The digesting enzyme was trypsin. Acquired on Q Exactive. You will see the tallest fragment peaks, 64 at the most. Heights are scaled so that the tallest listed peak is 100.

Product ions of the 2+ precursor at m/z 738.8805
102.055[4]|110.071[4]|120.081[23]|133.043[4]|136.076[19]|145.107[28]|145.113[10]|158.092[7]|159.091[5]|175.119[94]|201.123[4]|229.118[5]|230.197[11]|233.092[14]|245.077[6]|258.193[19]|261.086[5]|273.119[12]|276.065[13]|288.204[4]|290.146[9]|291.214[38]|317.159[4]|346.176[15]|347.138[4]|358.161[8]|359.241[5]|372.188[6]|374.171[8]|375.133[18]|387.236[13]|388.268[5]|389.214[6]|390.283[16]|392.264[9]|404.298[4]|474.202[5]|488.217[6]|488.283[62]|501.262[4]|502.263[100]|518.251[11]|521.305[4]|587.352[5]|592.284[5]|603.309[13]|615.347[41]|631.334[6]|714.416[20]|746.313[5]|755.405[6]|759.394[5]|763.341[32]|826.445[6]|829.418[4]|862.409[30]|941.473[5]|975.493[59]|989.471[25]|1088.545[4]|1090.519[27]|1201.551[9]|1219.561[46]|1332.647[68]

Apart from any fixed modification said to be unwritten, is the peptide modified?
Yes, the peptide carries an iTRAQ 4-plex tag on the N-terminus and carbamidomethylation on C6.

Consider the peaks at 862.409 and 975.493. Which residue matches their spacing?
The gap is 113.084, which matches leucine or isoleucine (L/I), residue mass 113.084.

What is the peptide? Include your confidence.
[iTRAQ4plex]-LEDLVC[Carbamidomethyl]DVVDR
Match probability: 99%

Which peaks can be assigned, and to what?
- b3, 502.26
- y1, 175.12
- y4, 488.28
- y8, 975.49
- y10, 1219.56
- b4, 615.35
- y6, 763.34
- y7, 862.41
- y9, 1090.52
- b7, 989.47
- b5, 714.42
- b1, 258.19
- int. VC[Carbamidomethyl]D, 375.13
- y5, 603.31
- b2, 387.24
- int. C[Carbamidomethyl]D, 276.07
- y2-NH3, 273.12
- a1, 230.20
- y2, 290.15
- y10-H2O, 1201.55
- int. EDL, 358.16
- y1-NH3, 158.09
- y3-NH3, 372.19
- int. DLVC[Carbamidomethyl], 488.22
- y3, 389.21
- int. ED, 245.08
- y6-NH3, 746.31
- int. DL, 229.12
- int. VC[Carbamidomethyl]DV, 474.20
- a4, 587.35
- a2, 359.24
- immonium C(cam), 133.04
- b8, 1088.55
- immonium E, 102.06
- int. DL-CO, 201.12

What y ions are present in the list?
y1, y2, y3, y4, y5, y6, y7, y8, y9 and y10.

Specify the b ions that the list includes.
b1, b2, b3, b4, b5, b7 and b8.

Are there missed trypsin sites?
No site was missed.